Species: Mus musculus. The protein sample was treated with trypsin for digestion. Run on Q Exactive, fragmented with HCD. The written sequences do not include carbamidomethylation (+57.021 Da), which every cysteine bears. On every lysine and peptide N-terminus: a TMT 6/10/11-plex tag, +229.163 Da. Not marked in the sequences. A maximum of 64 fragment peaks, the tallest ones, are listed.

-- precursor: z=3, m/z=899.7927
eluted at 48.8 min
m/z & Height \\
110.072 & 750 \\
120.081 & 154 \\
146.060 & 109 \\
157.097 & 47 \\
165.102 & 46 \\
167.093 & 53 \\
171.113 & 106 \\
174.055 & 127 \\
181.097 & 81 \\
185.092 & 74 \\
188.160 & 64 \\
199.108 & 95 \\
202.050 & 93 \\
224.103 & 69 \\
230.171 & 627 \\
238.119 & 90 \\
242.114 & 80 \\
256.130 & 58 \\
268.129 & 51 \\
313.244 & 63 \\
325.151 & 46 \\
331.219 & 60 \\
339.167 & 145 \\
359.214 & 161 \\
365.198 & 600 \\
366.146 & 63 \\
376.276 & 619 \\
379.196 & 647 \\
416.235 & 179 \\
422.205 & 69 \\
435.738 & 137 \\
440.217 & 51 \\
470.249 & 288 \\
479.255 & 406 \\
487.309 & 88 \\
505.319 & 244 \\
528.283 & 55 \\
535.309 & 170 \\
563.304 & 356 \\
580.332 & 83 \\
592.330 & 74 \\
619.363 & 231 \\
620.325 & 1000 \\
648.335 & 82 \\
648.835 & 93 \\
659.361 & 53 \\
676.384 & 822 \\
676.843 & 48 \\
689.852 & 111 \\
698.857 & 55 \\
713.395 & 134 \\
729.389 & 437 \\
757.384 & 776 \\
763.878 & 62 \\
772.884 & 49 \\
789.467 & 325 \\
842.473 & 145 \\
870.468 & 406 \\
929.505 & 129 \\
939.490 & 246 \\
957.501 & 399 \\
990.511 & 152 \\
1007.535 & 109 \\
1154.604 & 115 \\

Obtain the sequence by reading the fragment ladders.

The precursor ion (m/z 899.7927, charge 3+) has a neutral mass of 2696.356 Da.

y series read C-terminus first; origin at water plus a proton (19.018):
y1 376.276: +357.258 = K(+229.16)
y2 505.319: +129.043 = E
y3 619.363: +114.044 = N
y4 676.384: +57.021 = G
y5 789.467: +113.083 = L/I
y ion 1007.535: +218.068 = a gap, perhaps A + M(+15.99), or M + S
y ion 1154.604: +147.069 = F
Gap between the last y ion and the whole peptide (MH+): 1542.76 = a gap that this step does not resolve

Starting from a proton (1.007), the b series reads from the N-terminus:
b1 359.214: +358.207 = E with the terminal +229.16
b2 416.235: +57.021 = G
b3 563.304: +147.069 = F
b4 620.325: +57.021 = G
b5 757.384: +137.059 = H
b6 870.468: +113.084 = L/I
b7 957.501: +87.033 = S

From b 957.501, y 1154.604 and the neutral mass: 586.27 = a gap that this step does not resolve

These singly charged ions give only part of the sequence: EGFGHLS<586.27>F<218.068>LGNEK. I and L are not distinguished.

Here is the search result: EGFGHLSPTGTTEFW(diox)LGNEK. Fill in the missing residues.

Gap 586.27 -> PTGTTE (586.260)
Gap 218.068 -> W(diox) (218.069)
Whole peptide: calculated 2696.349 Da, measured 2696.356.

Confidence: probable
Ion assignments: [(110.072, "immonium H"), (120.081, "immonium F"), (157.097, "internal-SP-CO"), (171.113, "internal-LG"), (181.097, "internal-PT-H2O"), (185.092, "internal-SP"), (199.108, "internal-PT"), (230.171, "intact tag"), (238.119, "internal-PTG-H2O"), (256.130, "internal-PTG"), (331.219, "a1"), (359.214, "b1"), (366.146, "internal-FW(diox)"), (376.276, "y1"), (379.196, "b5++"), (416.235, "b2"), (435.738, "b6++"), (470.249, "b7-H2O++"), (479.255, "b7++"), (487.309, "y2-H2O"), (505.319, "y2"), (535.309, "a3"), (563.304, "b3"), (592.330, "a4"), (619.363, "y3"), (620.325, "b4"), (648.335, "b11-H2O++"), (648.835, "b11-H2O++ 13C"), (659.361, "y4-NH3"), (676.384, "y4"), (698.857, "b12-H2O++"), (729.389, "a5"), (757.384, "b5"), (789.467, "y5"), (842.473, "a6"), (870.468, "b6"), (929.505, "a7"), (939.490, "b7-H2O"), (957.501, "b7"), (990.511, "y6-NH3"), (1007.535, "y6"), (1154.604, "y7")]